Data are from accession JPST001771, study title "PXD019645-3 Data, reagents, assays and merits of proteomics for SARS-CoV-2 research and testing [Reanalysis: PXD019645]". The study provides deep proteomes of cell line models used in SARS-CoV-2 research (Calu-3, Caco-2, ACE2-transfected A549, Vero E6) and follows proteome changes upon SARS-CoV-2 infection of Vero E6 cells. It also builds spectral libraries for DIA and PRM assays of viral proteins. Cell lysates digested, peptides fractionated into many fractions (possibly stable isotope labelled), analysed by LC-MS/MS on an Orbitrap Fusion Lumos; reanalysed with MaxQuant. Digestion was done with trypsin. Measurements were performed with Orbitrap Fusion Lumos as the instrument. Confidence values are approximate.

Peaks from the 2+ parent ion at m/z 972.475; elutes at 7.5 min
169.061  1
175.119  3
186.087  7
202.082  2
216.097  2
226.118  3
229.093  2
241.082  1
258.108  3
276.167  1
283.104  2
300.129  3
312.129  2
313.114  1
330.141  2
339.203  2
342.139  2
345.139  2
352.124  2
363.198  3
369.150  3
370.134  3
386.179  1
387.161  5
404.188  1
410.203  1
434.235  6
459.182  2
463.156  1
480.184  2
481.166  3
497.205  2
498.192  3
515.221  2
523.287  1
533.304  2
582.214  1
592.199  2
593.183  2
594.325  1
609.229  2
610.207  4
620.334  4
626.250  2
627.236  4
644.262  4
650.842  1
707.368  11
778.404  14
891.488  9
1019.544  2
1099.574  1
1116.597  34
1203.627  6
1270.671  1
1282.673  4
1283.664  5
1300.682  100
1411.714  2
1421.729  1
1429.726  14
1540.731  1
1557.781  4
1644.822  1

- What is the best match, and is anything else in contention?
  1. ANNSQEPSPQLASSVASTR (almost certain)

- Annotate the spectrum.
  y1 = 175.119, y2 = 276.167, y3 = 363.198, y4 = 434.235, y5 = 533.304, y6 = 620.334, y7 = 707.368, y8 = 778.404, y9 = 891.488, y10 = 1019.544, y11 = 1116.597, y12 = 1203.627, y13 = 1300.682, y13++ = 650.842, y14 = 1429.726, y15 = 1557.781, y16 = 1644.822, b2 = 186.087, b3 = 300.129, b4 = 387.161, b5 = 515.221, b6 = 644.262, y11-NH3 = 1099.574, y13-H2O = 1282.673, y13-NH3 = 1283.664, y14-H2O = 1411.714, b2-NH3 = 169.061, b3-NH3 = 283.104, b4-H2O = 369.150, b4-NH3 = 370.134, b5-H2O = 497.205, b5-NH3 = 498.192, b6-H2O = 626.250, b6-NH3 = 627.236, NS internal = 202.082, SQ internal = 216.097, PQ internal = 226.118, NN internal = 229.093, QE internal = 258.108, NSQ-H2O internal = 312.129, NSQ internal = 330.141, PQL internal = 339.203, SQE internal = 345.139, PSPQ internal = 410.203, NSQE internal = 459.182, PSPQL internal = 523.287, PSPQLA internal = 594.325

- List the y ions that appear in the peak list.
  y1, y2, y3, y4, y5, y6, y7, y8, y9, y10, y11, y12, y13, y14, y15 and y16.

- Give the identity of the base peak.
  Ion y13 is the peak at m/z 1300.682: the last 13 residues (PSPQLASSVASTR), charge 1+.

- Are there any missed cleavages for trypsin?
  None present.